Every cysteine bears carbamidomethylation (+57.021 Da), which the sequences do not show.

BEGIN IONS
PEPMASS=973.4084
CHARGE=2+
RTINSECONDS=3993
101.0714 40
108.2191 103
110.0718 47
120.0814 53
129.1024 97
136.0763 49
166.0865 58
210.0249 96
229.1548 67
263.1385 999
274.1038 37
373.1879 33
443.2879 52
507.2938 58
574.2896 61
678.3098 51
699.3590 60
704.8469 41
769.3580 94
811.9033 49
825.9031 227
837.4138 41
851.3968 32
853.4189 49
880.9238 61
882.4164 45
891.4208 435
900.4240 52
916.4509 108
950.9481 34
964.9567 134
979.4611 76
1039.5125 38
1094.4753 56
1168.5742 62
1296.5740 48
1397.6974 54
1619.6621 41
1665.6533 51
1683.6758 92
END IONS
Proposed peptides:
- KLEEM[Oxidation]GFQDSDGDSQPF [90%]
PTMs: oxidation on M5
Chemical formula: C82H120N20O33S
Explained intensity: 38%
Backbone bonds with an ion: 5 of 16
Protein: Septin-8 (SEPTIN8, Q92599)
Location: 304-320
Species: Homo sapiens
Precursor neutral mass: 1944.802 Da
Ion assignments: 101.0714 [immonium Q]; 120.0814 [immonium F]; 166.0865 [y1]; 263.1385 [y2]; 373.1879 [y3-H2O]; 851.3968 [b7]; 979.4611 [b8]; 1094.4753 [b9]; 1665.6533 [b15-H2O]; 1683.6758 [b15]

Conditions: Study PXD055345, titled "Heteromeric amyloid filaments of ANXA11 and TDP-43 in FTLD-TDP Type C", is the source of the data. The sample derives from Homo sapiens. Sample details: material: prefrontal cortex, sarkosyl-insoluble filament extract; clinical group: FTLD-TDP type C; extract: sarkosyl-insoluble, chymotrypsin digest; fraction: 1. Protease: chymotrypsin. The instrument was Q Exactive Plus, and the fragmentation method was HCD.